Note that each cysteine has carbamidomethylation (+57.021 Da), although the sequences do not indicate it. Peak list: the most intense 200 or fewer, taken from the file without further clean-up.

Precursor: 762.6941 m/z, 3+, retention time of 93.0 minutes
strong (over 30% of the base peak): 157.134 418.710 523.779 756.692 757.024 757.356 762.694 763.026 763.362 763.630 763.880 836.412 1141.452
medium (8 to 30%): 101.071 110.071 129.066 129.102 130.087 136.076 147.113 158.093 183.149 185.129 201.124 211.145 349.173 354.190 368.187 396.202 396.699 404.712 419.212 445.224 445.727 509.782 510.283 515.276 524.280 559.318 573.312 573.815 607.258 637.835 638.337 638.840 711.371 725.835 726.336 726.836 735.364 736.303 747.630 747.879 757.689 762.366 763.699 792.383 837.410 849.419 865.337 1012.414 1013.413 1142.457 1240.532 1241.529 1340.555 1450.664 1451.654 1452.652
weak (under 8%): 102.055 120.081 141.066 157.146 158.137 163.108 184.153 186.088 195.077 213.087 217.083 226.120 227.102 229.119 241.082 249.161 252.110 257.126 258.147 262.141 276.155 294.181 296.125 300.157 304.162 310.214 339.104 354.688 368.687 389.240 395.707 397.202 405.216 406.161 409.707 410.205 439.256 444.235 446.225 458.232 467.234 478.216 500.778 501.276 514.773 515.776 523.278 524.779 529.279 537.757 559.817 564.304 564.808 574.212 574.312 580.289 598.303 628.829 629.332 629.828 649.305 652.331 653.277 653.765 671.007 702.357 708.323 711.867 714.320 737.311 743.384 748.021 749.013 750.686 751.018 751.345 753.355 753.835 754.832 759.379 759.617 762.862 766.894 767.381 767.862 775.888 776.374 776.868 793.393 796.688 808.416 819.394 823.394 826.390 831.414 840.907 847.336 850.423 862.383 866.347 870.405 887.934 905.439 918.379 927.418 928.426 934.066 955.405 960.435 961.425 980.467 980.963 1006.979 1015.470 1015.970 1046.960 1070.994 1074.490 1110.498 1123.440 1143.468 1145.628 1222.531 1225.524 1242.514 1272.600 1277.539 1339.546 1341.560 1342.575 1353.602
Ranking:
#1 GAQANRHTPLVEFEEEESDK (prob. 0.99)
PTMs: none; Elemental formula: C96H148N28O37; Mass error: +1.9 ppm; Share of listed intensity explained: 67%; Bonds covered: 16 of 19; Protein match: Methylcrotonoyl-CoA carboxylase subunit alpha, mitochondrial (MCCC1, Q96RQ3); Protein positions: 702-721; Order taken from the database: G1-A2, A4-R6
Fragment matches:
147.113: y(1) +K
262.141: y(2) +D
349.173: y(3) +S
478.216: y(4) +E
607.258: y(5) +E
736.303: y(6) +E
865.337: y(7) +E
1012.414: y(8) +F
1141.452: y(9) +E
1240.532: y(10) +V
1353.602: y(11) +L
1450.664: y(12) +P
725.835: y(12)²⁺
1015.470: y(17)²⁺
129.066: b(2) +GA
257.126: b(3) +Q
598.303: b(6) +ANR
735.364: b(7) +H
368.187: b(7)²⁺
836.412: b(8) +T
418.710: b(8)²⁺
467.234: b(9)²⁺ +P
523.779: b(10)²⁺ +L
1145.628: b(11) +V
573.312: b(11)²⁺
637.835: b(12)²⁺ +E
711.371: b(13)²⁺ +F
775.888: b(14)²⁺ +E
129.102: y(1)-H2O
130.087: y(1)-NH3
847.336: y(7)-H2O
1123.440: y(9)-H2O
1222.531: y(10)-H2O
1006.979: y(17)-NH3²⁺
1070.994: y(18)-NH3²⁺
580.289: b(6)-H2O
819.394: b(8)-NH3
409.707: b(8)-H2O²⁺
458.232: b(9)-H2O²⁺
514.773: b(10)-H2O²⁺
564.304: b(11)-H2O²⁺
628.829: b(12)-H2O²⁺
702.357: b(13)-H2O²⁺
766.894: b(14)-H2O²⁺
767.381: b(14)-NH3²⁺
831.414: b(15)-H2O²⁺
960.435: b(17)-H2O²⁺
101.071: a(2)
808.416: a(8)
756.692: precursor-H2O³⁺
762.694: precursor³⁺
158.093: internal-AN-CO
183.149: internal-PL-CO
186.088: internal-AN
201.124: internal-VE-CO
211.145: internal-PL
217.083: internal-ES
229.119: internal-VE
310.214: internal-PLV
406.161: internal-EFE
439.256: internal-PLVE
102.055: immonium E
110.071: immonium H
120.081: immonium F
184.153: internal-PL-CO M+1
368.687: b(7)²⁺ M+1
419.212: b(8)²⁺ M+1
515.276: b(10)-H2O²⁺ M+1
515.776: b(10)-H2O²⁺ M+2
524.280: b(10)²⁺ M+1
524.779: b(10)²⁺ M+2
564.808: b(11)-H2O²⁺ M+1
573.815: b(11)²⁺ M+1
574.312: b(11)²⁺ M+2
629.332: b(12)-H2O²⁺ M+1
629.828: b(12)-H2O²⁺ M+2
638.337: b(12)²⁺ M+1
638.840: b(12)²⁺ M+2
711.867: b(13)²⁺ M+1
726.336: y(12)²⁺ M+1
726.836: y(12)²⁺ M+2
737.311: y(6) M+1
757.024: precursor-H2O³⁺ M+1
757.356: precursor-H2O³⁺ M+2
757.689: precursor-H2O³⁺ M+3
763.026: precursor³⁺ M+1
763.362: precursor³⁺ M+2
763.699: precursor³⁺ M+3
837.410: b(8) M+1
866.347: y(7) M+1
1013.413: y(8) M+1
1015.970: y(17)²⁺ M+1
1142.457: y(9) M+1
1143.468: y(9) M+2
1241.529: y(10) M+1

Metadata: In terms of species, the sample is from Homo sapiens. Experimental condition: method: Q Exactive, LC-MS/MS. The experiment used HCD for fragmentation.